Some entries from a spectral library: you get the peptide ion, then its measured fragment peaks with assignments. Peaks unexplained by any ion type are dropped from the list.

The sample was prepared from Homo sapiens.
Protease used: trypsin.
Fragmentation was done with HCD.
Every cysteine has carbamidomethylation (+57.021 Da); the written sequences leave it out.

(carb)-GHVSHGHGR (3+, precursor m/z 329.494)
167.093 (int. 36) = internal HG-CO
175.119 (int. 19) = y1
185.104 (int. 35) = y3²⁺
195.088 (int. 47) = internal HG
197.104 (int. 10) = internal SH-CO
209.140 (int. 10) = internal HV-CO
210.099 (int. 12) = a2
213.614 (int. 24) = y4²⁺
225.099 (int. 17) = internal SH
232.141 (int. 40) = y2
237.135 (int. 9) = internal HV
238.094 (int. 35) = b2
282.144 (int. 60) = y5²⁺
296.152 (int. 33) = y8³⁺
323.818 (int. 8) = precursor-NH3³⁺
325.660 (int. 44) = y6²⁺
337.162 (int. 12) = b3
369.200 (int. 40) = y3
375.194 (int. 23) = y7²⁺
381.189 (int. 7) = internal VSHG
409.197 (int. 7) = y4-NH3
424.194 (int. 10) = b4
426.221 (int. 100) = y4
563.281 (int. 11) = y5
650.312 (int. 12) = y6
ID confidence: 0.99

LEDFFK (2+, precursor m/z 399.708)
120.082 (int. 45) = imm. F
129.103 (int. 18) = y1-H2O
130.087 (int. 11) = y1-NH3
147.114 (int. 29) = y1
215.140 (int. 64) = a2
217.083 (int. 14) = internal ED-CO
235.109 (int. 10) = internal DF-CO
243.135 (int. 22) = b2
245.078 (int. 30) = internal ED
263.104 (int. 15) = internal DF
276.171 (int. 34) = y2-H2O
294.183 (int. 45) = y2
358.164 (int. 13) = b3
374.137 (int. 6) = internal EDF-H2O
391.197 (int. 12) = precursor-NH3²⁺
392.148 (int. 21) = internal EDF
441.252 (int. 33) = y3
556.280 (int. 77) = y4
667.313 (int. 27) = y5-H2O
685.323 (int. 100) = y5
ID confidence: 0.99

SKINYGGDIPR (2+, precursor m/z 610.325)
175.119 (int. 21) = y1
198.123 (int. 21) = b2-H2O
216.134 (int. 94) = b2
228.134 (int. 7) = internal IN
255.144 (int. 16) = y2-NH3
272.171 (int. 26) = y2
311.207 (int. 28) = b3-H2O
329.217 (int. 41) = b3
385.255 (int. 50) = y3
426.234 (int. 7) = b4-NH3
557.304 (int. 10) = y5
566.808 (int. 8) = y10²⁺
601.814 (int. 6) = precursor-NH3²⁺
602.312 (int. 7) = precursor-NH3²⁺ isotope
614.325 (int. 63) = y6
777.387 (int. 47) = y7
874.402 (int. 8) = y8-NH3
891.430 (int. 100) = y8
1004.514 (int. 78) = y9
ID confidence: 0.99